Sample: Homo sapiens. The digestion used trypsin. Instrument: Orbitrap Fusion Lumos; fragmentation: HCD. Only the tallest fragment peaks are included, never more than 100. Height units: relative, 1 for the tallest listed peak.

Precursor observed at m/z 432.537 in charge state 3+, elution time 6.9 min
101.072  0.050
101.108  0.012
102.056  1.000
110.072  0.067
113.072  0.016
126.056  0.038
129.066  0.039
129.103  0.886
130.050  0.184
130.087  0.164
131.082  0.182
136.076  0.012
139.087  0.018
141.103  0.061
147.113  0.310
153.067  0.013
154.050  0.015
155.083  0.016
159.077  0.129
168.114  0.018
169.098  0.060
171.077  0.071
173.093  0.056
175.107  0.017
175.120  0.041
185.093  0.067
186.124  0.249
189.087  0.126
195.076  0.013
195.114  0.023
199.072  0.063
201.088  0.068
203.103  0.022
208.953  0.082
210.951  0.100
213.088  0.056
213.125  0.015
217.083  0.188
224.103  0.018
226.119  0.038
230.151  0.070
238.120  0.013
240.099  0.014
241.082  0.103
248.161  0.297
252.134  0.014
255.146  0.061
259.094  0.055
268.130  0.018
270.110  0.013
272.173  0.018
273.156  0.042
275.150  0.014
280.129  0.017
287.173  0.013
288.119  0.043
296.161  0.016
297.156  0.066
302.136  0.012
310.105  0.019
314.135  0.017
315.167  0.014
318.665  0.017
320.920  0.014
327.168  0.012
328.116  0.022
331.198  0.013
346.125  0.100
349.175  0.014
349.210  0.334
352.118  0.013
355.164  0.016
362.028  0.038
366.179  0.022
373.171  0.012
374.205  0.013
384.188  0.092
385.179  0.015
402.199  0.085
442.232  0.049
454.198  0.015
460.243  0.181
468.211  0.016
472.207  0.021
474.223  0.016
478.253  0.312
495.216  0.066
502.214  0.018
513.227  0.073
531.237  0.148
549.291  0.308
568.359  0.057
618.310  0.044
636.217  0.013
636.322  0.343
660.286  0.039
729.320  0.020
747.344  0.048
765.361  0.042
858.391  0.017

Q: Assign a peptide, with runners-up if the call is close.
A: GKSEEESAETTK - almost certain

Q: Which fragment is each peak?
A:
101.108: imm(K)
102.056: imm(E)
129.103: y1-H2O
130.087: y1-NH3
131.082: internal SA-CO
147.113: y1
159.077: internal SA
168.114: b2-H2O
169.098: b2-NH3
173.093: internal AE-CO
175.107: y3^2
185.093: internal TT-H2O
186.124: b2
189.087: internal SE-CO
199.072: internal SE-H2O
201.088: internal AE
203.103: internal TT
217.083: internal SE
230.151: y2-H2O
241.082: internal EE-H2O
248.161: y2
255.146: b3-H2O
259.094: internal EE
270.110: internal ESA-H2O
273.156: b3
275.150: y5^2
288.119: internal ESA
302.136: internal AET
318.665: y6^2
328.116: internal SEE-H2O
331.198: y3-H2O
346.125: internal SEE
349.210: y3
374.205: a4
384.188: b4-H2O
402.199: b4
460.243: y4-H2O
474.223: internal KSEE
478.253: y4
513.227: b5-H2O
549.291: y5
618.310: y6-H2O
636.322: y6
660.286: b6
765.361: y7

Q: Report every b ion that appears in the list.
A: b2, b3, b4 and b6.

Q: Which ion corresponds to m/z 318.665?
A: The ion y6^2 accounts for m/z 318.665: the last 6 residues (SAETTK), charge 2+.

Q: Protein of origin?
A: ATP-dependent RNA helicase DDX18 (DDX18, Q9NVP1), residues 134 to 145.

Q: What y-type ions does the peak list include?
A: y1, y2, y3, y4, y5, y6 and y7.